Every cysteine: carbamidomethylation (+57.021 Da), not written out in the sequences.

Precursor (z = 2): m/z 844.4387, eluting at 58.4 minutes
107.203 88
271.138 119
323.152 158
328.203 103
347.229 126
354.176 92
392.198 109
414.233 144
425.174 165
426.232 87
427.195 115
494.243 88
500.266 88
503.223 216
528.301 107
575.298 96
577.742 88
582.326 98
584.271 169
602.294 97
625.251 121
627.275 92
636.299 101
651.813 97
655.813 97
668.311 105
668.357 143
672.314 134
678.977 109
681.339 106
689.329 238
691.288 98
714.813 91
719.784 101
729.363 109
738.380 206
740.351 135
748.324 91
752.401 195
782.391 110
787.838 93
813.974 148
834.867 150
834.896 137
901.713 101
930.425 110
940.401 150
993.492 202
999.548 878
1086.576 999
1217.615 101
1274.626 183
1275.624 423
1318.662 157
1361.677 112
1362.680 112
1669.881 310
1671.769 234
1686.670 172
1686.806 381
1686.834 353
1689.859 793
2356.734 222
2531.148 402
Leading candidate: VNLSGMSPNNDLVVTK
Conf.: 0.90
PTMs: none; Formula: C71H122N20O25S; Intensity explained: 27%; Backbone bonds with an ion: 6 of 15; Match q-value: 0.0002; Residues the ladder does not order: V1-L3, P8-V13, V14-K16
Fragment matches: y3 347.229 | b4 414.233 | b6 602.294 | y13 2+ 681.339 | b7 689.329 | y14-NH3 2+ 729.363 | y9 999.548 | y10 1086.576 | y11 1217.615 | y12 1274.626 | y13 1361.677 | y13 iso1 1362.680

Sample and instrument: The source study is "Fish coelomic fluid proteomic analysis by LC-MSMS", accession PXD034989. Proteolysis was carried out with trypsin. Which instrument? timsTOF Pro.